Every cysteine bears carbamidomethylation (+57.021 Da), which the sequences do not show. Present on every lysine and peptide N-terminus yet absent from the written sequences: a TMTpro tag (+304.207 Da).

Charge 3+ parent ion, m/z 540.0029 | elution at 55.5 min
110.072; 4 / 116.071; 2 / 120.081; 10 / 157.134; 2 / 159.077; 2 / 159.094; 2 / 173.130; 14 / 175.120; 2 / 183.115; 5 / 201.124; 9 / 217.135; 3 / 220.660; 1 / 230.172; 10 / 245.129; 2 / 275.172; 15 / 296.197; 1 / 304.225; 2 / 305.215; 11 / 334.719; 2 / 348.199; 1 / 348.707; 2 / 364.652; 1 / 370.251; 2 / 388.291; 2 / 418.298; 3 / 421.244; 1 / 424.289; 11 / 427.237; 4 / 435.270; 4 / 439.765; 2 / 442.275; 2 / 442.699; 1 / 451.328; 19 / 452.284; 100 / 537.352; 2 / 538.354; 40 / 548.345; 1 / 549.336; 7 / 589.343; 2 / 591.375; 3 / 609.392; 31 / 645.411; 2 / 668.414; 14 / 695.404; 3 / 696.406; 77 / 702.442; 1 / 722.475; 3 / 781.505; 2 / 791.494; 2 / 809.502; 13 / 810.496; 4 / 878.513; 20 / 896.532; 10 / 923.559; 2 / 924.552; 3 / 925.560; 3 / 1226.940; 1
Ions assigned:
452.284 b1
696.406 b3
538.354 y2
609.392 y3
878.513 b5-H2O
173.130 IS-CO internal
668.414 a3
809.502 prec 2+
305.215 whole tag
424.289 a1
120.081 immonium F
896.532 b5
201.124 IS internal
549.336 b2
183.115 IS-H2O internal
217.135 PF-CO internal
591.375 y3-H2O
722.475 y4
245.129 PF internal
159.077 AS internal
791.494 y5-H2O
296.197 y3-H2O 2+
Matches:
#1 FPFISLASK, 0.99
Molecular formula: C66[13C]14H126N12[15N]4O18
Theoretical neutral mass: 1616.9787 Da
Explained intensity: 78%
Bonds covered: 6 of 8
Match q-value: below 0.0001
Organism: Mus musculus
Observed mass: 1616.987 Da
Stretches of unproven order: I4-S5, S8-K9

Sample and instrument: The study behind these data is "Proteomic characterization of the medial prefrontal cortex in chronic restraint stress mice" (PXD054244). Biological source: Mus musculus. Conditions of this sample: material: medial prefrontal cortex. Proteins were cut into peptides with trypsin. Which instrument? Orbitrap Fusion Lumos.